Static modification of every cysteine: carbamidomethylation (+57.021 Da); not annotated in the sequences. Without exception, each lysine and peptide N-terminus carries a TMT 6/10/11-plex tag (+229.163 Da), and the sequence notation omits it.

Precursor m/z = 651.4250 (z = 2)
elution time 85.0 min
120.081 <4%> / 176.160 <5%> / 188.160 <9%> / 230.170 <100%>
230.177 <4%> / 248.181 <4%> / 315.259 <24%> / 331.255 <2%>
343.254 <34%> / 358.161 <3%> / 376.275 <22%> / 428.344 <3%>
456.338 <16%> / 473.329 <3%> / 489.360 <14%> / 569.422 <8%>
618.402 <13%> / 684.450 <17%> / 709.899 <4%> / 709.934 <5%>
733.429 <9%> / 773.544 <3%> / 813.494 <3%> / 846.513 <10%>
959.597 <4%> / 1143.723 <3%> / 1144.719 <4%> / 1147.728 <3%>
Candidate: IILDELK (99%)
Elemental formula: C55[13C]8H110N10[15N]2O16 | Monoisotopic mass: 1300.8372 Da | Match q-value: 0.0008 | Protein match: UDP-glucuronosyltransferase (Ugt2b36, Q3UEP4) | Taxon: Mus musculus | Residues whose order the peaks leave open: none
Assigned peaks: 376.275 -> y1, 489.360 -> y2, 618.402 -> y3, 733.429 -> y4, 846.513 -> y5, 959.597 -> y6, 343.254 -> b1, 456.338 -> b2, 569.422 -> b3, 684.450 -> b4, 813.494 -> b5, 315.259 -> a1, 428.344 -> a2, 358.161 -> int(LDE), 230.170 -> tag ion

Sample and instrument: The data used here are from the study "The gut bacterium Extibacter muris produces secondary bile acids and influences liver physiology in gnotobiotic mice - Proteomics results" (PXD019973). Origin (species): Mus musculus. Experimental condition: material: liver. The sample was digested using trypsin. Instrument = Q Exactive HF.